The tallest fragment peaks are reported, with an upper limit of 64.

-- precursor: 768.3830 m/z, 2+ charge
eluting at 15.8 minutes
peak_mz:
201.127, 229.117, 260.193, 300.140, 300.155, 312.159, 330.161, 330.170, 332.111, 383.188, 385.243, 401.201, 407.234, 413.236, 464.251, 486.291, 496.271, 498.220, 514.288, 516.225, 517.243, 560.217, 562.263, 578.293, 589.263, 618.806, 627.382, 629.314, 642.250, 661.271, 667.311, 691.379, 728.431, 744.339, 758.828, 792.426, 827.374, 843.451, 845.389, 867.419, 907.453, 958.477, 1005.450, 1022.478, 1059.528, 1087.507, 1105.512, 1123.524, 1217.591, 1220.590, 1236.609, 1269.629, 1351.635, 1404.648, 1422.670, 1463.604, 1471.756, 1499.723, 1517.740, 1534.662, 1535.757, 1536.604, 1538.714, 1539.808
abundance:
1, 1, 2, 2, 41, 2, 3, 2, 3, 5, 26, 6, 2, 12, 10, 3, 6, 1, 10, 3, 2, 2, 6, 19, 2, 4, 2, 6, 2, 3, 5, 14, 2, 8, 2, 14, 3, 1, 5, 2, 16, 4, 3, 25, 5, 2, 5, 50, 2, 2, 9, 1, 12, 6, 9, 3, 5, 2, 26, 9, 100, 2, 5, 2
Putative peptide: IADITDDTLNGM(ox)IK
Confidence: 99%
Runners-up: none found
Chemical formula: C64H110N16O25S
Matched intensity: 82%
Bonds covered: 12 of 13
Protein: Pyruvate flavodoxin/ferredoxin oxidoreductase domain protein (Amuc_0799, B2UQ98)
Species: Akkermansia muciniphila
Fragment annotation: 229.117 [int. DI]; 260.193 [y(2)]; 300.155 [b(3)]; 385.243 [a(4)]; 401.201 [int. ADIT]; 407.234 [y(3)]; 413.236 [b(4)]; 464.251 [y(4)]; 486.291 [a(5)]; 496.271 [b(5)-18]; 514.288 [b(5)]; 562.263 [y(10)^2]; 578.293 [y(5)]; 618.806 [y(11)^2]; 627.382 [y(6)-64]; 629.314 [b(6)]; 667.311 [y(12)-18^2]; 691.379 [y(6)]; 728.431 [y(7)-64]; 744.339 [b(7)]; 792.426 [y(7)]; 827.374 [b(8)-18]; 843.451 [y(8)-64]; 845.389 [b(8)]; 907.453 [y(8)]; 958.477 [b(9)]; 1005.450 [y(9)-17]; 1022.478 [y(9)]; 1059.528 [y(10)-64]; 1105.512 [y(10)-18]; 1123.524 [y(10)]; 1236.609 [y(11)]; 1351.635 [y(12)]; 1404.648 [y(13)-18]; 1422.670 [y(13)]; 1535.757 [prec]

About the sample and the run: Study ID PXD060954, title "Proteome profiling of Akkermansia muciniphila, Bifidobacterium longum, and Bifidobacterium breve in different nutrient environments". organism=Akkermansia muciniphila ATCC BAA-835. Recorded for this sample: strain: ATCC BAA-835; treatment: monoculture; medium: BHI base medium; material: cell pellet; time: 24 h. Protease: trypsin. For these measurements the instrument was timsTOF Pro.